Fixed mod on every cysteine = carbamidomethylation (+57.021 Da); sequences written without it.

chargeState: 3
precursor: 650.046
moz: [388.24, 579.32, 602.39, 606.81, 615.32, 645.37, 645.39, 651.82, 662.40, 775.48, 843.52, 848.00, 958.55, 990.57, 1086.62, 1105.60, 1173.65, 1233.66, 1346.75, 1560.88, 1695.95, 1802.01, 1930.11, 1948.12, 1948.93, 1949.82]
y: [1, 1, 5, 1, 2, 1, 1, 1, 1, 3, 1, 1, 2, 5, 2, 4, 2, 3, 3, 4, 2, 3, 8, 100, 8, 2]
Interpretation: PRPPTLLSQDQIK[+86.0368]QIK (prob. 90%)
Mods: hydroxyisobutyrylation on K13 | Chemical formula: C87H150N24O26 | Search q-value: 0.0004 | From protein: Eukaryotic translation initiation factor 3 subunit B (Eif3b, Q8JZQ9) | Protein positions: 695-710 | Organism: Mus musculus | Neutral mass: 1947.116 Da | Order taken from the database: P1-R2, P3-L6, Q14-I15
Annotation: 602.39 (y4), 843.52 (y6), 958.55 (y7), 1086.62 (y8), 1173.65 (y9), 848.00 (y14^2+), 662.40 (b6), 775.48 (b7), 388.24 (b7^2+), 990.57 (b9), 1105.60 (b10), 1233.66 (b11), 1346.75 (b12), 1560.88 (b13), 1802.01 (b15), 645.37 (b6-NH3), 1948.12 (p)

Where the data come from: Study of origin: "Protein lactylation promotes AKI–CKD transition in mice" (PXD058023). This one is from Mus musculus. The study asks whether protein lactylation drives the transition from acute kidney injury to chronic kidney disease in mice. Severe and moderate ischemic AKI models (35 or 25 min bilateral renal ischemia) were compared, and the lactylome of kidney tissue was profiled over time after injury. The proteins had been digested by trypsin. Acquired on timsTOF Pro. Fragment peaks have been charge-reduced to 1+ wherever their charge could be determined.